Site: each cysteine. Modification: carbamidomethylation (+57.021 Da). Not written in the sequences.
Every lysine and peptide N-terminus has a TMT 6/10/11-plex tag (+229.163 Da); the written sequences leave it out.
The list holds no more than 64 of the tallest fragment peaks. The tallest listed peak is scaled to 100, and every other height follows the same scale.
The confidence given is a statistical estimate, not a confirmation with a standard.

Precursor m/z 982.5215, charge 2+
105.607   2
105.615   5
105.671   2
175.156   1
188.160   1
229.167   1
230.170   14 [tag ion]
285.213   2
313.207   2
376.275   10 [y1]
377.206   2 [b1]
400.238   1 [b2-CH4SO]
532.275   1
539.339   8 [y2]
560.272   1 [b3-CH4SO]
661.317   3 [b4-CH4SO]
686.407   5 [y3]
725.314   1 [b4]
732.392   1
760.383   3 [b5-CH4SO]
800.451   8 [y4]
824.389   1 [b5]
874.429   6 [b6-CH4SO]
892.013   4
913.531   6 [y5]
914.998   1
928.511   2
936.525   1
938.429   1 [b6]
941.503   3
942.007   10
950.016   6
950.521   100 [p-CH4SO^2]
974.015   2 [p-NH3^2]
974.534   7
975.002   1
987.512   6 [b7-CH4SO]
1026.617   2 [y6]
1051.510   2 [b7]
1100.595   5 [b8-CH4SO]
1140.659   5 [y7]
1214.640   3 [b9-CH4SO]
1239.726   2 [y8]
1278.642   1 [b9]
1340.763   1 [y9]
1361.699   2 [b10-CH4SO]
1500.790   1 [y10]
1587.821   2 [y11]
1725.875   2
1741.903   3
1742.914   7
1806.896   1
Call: M(+15.99)SCTVNLLNFYK
Conf.: very high
Alternative assignments: none
Modified residues: oxidation on M1 | Error: -1.4 ppm | Cleavages seen: 11 of 11 | Order taken from the database: none

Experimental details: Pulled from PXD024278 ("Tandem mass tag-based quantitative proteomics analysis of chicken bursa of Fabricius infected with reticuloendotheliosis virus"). Material from Gallus gallus was analysed. Conditions of this sample: strain: specific-pathogen-free chicken; material: bursa of Fabricius; fraction: 5. Proteins were cut into peptides with trypsin. The peptide ions were fragmented by HCD; the mass spectrometer was Q Exactive Plus.